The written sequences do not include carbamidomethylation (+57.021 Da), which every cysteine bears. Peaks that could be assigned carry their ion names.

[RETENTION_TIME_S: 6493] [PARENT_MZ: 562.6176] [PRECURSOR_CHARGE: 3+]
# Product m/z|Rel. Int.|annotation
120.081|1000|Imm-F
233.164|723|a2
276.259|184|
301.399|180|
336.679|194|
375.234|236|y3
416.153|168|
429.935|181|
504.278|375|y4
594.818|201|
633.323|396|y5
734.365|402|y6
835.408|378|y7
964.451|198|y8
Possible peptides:
1. FIGGLSFETTEESLR, 0.90
Formula: C75H116N18O26
Monoisotopic mass: 1684.8308 Da
Error: +0.1 ppm
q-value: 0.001
From protein: Heterogeneous nuclear ribonucleoproteins A2/B1 (HNRNPA2B1, P22626)
Organism: Homo sapiens
Peptide ends: one end was not made by the enzyme

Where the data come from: Sample species: Homo sapiens. Experimental condition: material: L-PRF conditioned medium; extract: conditioned medium, 3 kDa ultrafiltration. The protease used was trypsin. Fragmentation by HCD; spectra measured on LTQ Orbitrap Elite.